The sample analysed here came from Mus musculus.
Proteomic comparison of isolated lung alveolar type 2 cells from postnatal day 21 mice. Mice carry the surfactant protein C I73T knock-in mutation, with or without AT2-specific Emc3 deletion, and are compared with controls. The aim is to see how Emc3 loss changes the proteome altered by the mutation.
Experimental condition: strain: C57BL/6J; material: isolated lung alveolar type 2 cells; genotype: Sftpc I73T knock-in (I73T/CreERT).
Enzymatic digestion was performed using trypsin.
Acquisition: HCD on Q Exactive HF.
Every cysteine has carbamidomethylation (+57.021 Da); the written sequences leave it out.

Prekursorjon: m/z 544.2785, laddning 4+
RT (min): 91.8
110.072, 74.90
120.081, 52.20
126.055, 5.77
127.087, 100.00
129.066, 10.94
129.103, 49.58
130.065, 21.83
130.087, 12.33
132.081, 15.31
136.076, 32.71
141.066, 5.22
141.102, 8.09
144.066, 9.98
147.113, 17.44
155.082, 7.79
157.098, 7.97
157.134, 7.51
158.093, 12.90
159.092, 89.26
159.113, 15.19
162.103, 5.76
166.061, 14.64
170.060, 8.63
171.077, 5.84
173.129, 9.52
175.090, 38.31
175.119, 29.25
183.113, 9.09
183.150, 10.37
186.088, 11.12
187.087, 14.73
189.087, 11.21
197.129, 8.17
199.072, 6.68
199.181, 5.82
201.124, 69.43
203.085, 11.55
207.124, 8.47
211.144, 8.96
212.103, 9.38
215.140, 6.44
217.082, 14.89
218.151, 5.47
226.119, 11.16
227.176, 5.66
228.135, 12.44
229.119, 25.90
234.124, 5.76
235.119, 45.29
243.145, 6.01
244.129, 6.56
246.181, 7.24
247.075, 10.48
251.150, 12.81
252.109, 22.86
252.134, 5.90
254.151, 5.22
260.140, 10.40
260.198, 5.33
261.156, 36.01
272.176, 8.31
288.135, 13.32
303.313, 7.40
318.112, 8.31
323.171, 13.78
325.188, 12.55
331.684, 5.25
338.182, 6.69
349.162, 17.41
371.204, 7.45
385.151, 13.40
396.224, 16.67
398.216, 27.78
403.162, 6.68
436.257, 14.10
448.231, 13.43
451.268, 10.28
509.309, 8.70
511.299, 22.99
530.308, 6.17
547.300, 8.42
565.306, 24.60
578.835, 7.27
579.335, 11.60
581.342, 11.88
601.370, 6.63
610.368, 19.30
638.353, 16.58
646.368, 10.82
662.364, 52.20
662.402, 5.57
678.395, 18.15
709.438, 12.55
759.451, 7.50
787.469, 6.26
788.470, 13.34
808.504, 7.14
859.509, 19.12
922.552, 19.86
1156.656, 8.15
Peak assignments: H immonium 110.072, y1-H2O 129.103, y1-NH3 130.087, y1 147.113, W immonium 159.092, a2 175.090, b2 203.085, y2-H2O 243.145, y2-NH3 244.129, y2 261.156, b3 318.112, int(PHN) 349.162, int(DTW-H2O) 385.151, y3 398.216, int(DTW) 403.162, int(PHNV) 448.231, y4 511.299, y9++ 530.308, int(PHNVV) 547.300, y10++ 578.835, y5 610.368, int(PHNVVV) 646.368, y6 709.438, y7 808.504, y8 922.552, y10 1156.656
Assignment: AMDTWLNADPHNVVVLHNK - almost certain
Formula: C96H148N28O28S
Calculated mass: 2173.0739 Da
Mass error: +5.1 ppm
Bonds covered: 12 of 18
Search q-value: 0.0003
Taxon: Mus musculus
Measured neutral mass: 2173.085 Da
Order taken from the database: A1-M2, T4-D9